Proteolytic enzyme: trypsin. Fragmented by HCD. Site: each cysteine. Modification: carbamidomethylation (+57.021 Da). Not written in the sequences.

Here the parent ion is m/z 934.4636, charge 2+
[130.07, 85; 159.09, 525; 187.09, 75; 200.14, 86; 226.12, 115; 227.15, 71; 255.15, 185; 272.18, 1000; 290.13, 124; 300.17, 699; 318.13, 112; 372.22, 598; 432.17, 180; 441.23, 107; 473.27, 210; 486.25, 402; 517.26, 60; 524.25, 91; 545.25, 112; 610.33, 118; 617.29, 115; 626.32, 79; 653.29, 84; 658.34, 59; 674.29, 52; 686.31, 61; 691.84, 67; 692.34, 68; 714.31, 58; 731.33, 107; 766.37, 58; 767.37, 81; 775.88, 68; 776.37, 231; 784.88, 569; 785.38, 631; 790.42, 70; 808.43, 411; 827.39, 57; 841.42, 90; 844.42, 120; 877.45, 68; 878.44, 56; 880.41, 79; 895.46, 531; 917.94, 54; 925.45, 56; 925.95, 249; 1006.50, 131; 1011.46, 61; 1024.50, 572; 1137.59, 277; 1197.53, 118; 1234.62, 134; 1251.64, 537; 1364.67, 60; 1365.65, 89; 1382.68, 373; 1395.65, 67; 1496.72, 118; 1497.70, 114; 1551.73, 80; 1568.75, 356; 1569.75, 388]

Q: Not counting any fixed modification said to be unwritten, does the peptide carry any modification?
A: No, nothing to report.

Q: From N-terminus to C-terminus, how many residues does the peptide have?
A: Peptide length = 15 residues.

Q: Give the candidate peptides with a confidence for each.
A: WIWMNLESPTHTPQK (very high)

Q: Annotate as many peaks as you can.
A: imm. W at 159.09 | int PQ at 226.12 | a2 at 272.18 | int WM-CO at 290.13 | b2 at 300.17 | int WM at 318.13 | y3 at 372.22 | int WMN at 432.17 | y4 at 473.27 | b3 at 486.25 | int IWMN at 545.25 | y5 at 610.33 | b4 at 617.29 | y11 2+ at 626.32 | y12 2+ at 691.84 | y12 2+ iso1 at 692.34 | b5-NH3 at 714.31 | b5 at 731.33 | y13-H2O 2+ at 775.88 | y13-NH3 2+ at 776.37 | y13 2+ at 784.88 | y13 2+ iso1 at 785.38 | y7-H2O at 790.42 | y7 at 808.43 | b6-NH3 at 827.39 | y14 2+ at 841.42 | b6 at 844.42 | y8-H2O at 877.45 | y8-NH3 at 878.44 | y8 at 895.46 | p-H2O 2+ at 925.45 | p-NH3 2+ at 925.95 | y9-H2O at 1006.50 | y9 at 1024.50 | y10 at 1137.59 | y11 at 1251.64 | y12-H2O at 1364.67 | y12-NH3 at 1365.65 | y12 at 1382.68 | b11 at 1395.65 | y13-NH3 at 1551.73 | y13 at 1568.75 | y13 iso1 at 1569.75